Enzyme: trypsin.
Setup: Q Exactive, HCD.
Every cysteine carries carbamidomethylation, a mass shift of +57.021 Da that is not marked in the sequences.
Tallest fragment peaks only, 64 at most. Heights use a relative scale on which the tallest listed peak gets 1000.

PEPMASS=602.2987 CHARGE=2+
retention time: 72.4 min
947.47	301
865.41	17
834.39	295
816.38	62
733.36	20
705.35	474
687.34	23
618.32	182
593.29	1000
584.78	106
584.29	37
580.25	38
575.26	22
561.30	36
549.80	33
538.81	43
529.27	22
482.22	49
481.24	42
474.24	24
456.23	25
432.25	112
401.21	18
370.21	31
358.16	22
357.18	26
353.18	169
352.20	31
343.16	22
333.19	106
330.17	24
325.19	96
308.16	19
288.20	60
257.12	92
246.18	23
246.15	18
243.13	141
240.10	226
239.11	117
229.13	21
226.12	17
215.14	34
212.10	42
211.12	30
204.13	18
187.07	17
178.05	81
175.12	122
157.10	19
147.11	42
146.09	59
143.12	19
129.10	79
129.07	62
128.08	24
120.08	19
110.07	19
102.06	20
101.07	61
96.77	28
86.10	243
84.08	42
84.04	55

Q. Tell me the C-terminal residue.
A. Arginine (R).

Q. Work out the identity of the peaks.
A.
y1 +R: 175.12
y2 +A: 246.15
y3 +S: 333.19
y4 +V: 432.25
y6 +GE: 618.32
y7 +S: 705.35
y7²⁺: 353.18
y8 +E: 834.39
y9 +L: 947.47
y9²⁺: 474.24
b2 +QQ: 257.12
b3 +L: 370.21
y7-H2O: 687.34
y8-H2O: 816.38
y10-H2O²⁺: 529.27
b2-H2O: 239.11
b2-NH3: 240.10
b3-H2O: 352.20
b4-H2O: 481.24
b4-NH3: 482.22
a1: 101.07
a2: 229.13
parent-H2O²⁺: 593.29
int. GE: 187.07
int. LE-CO: 215.14
int. LE: 243.13
int. LES: 330.17
imm E-H2O: 84.04
imm L/I: 86.10
imm E: 102.06

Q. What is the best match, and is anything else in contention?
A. QQLESGEVSAR 0.99

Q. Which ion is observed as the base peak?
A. The peak at m/z 593.29 is parent-H2O²⁺: the whole peptide after loss of water.